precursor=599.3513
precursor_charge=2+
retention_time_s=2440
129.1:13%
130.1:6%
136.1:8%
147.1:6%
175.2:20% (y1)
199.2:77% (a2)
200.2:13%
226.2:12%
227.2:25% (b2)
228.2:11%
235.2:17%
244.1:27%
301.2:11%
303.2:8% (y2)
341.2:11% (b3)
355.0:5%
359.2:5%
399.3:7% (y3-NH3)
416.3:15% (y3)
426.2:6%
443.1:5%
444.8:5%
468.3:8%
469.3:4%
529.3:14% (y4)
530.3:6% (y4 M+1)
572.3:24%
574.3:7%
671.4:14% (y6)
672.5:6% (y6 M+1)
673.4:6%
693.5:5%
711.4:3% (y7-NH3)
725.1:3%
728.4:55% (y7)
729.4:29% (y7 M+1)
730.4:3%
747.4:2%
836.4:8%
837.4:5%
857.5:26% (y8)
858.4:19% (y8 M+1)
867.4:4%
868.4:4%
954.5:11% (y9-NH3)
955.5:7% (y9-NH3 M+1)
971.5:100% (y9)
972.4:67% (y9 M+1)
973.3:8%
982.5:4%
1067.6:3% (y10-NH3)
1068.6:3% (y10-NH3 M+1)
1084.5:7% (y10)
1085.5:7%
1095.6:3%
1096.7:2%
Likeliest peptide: IINEGAAILQR (99%)
Calculated monoisotopic mass: 1196.6877 Da
Explained intensity: 67%
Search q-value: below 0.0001

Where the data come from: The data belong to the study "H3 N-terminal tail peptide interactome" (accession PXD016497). Sample from Xenopus laevis. The sample: material: egg extract; extract: biotinylated H3.3 N-terminal tail peptide pull-down, streptavidin beads. The digesting enzyme was trypsin. Which instrument and fragmentation? Orbitrap Fusion and HCD. MS2 resolution: low (0.5 m/z tolerance).